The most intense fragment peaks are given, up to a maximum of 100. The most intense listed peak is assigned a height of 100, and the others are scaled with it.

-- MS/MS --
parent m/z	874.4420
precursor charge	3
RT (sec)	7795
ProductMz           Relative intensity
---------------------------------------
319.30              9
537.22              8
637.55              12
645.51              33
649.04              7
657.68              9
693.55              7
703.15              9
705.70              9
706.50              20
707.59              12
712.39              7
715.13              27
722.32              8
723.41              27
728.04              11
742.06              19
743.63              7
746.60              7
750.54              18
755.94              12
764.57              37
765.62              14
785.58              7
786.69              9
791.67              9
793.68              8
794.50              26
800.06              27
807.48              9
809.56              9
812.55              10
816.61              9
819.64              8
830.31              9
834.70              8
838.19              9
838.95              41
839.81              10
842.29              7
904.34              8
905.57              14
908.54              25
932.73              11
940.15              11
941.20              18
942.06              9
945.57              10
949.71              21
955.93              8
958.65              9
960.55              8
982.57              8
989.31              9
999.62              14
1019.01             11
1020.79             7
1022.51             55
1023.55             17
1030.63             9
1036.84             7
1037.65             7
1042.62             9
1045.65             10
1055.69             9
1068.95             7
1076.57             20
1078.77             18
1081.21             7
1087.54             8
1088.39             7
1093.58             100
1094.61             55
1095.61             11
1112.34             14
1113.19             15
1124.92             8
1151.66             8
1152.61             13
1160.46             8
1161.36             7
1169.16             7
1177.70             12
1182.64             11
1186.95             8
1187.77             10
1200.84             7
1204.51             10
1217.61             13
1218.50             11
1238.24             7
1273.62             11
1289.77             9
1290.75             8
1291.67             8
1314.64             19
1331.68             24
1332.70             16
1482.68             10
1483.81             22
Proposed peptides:
1. GPLENLLDHLDNPVAN(deam)NAWAFATK 0.50
2. GPLENLLDHLDN(deam)PVANNAWAFATK 0.25
3. GPLENLLDHLDNPVANNAWAFATK as its M+1 isotope 0.20
From protein: Chlorophyll a-b binding protein 3, chloroplastic (LHCB3, Q9S7M0); Neutral mass: 2620.304 Da
Peak assignments under the best match:
319.30 → y3
537.22 → y5
645.51 → y12++
703.15 → y13++
715.13 → b13++
723.41 → y6
764.57 → b14++
785.58 → y21+++
794.50 → y7
800.06 → b15++
905.57 → b17-H2O++
908.54 → y8
941.20 → b18-H2O++
999.62 → y18++
1023.55 → y9
1076.57 → y10-H2O
1078.77 → b20++
1094.61 → y10
1095.61 → y10 isotope
1113.19 → y20++
1177.70 → y21++
1187.77 → b22++
1217.61 → b11
1218.50 → b11 isotope
1238.24 → b23++
1331.68 → b12
1332.70 → b12 isotope

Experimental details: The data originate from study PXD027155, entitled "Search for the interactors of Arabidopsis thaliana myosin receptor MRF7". The sample comes from Arabidopsis thaliana. Co-immunoprecipitation study to identify binding partners of the Arabidopsis myosin receptor MRF7 and of its truncated form lacking the N-terminal DUF593 domain. Seedlings stably overexpressing GFP-MRF7 or GFP-ΔMRF7 and wild-type Col-0 seedlings were subjected to GFP-Trap pull-down, and the bound proteins were analysed by LC-MS with two repeats per line. Recorded for this sample: strain: Col-0; material: whole seedlings; genotype: overexpression of GFP-ΔMRF7 (lacking DUF593); treatment: GFP-Trap pull-down; time: 2 weeks; medium: half-strength MS agar; extract: GFP-Trap co-immunoprecipitate, in-gel trypsin digest. Protein cleavage by trypsin. Mass spectrometer LTQ Orbitrap Velos, fragmentation CID. Fragment m/z values are accurate only to about 0.5.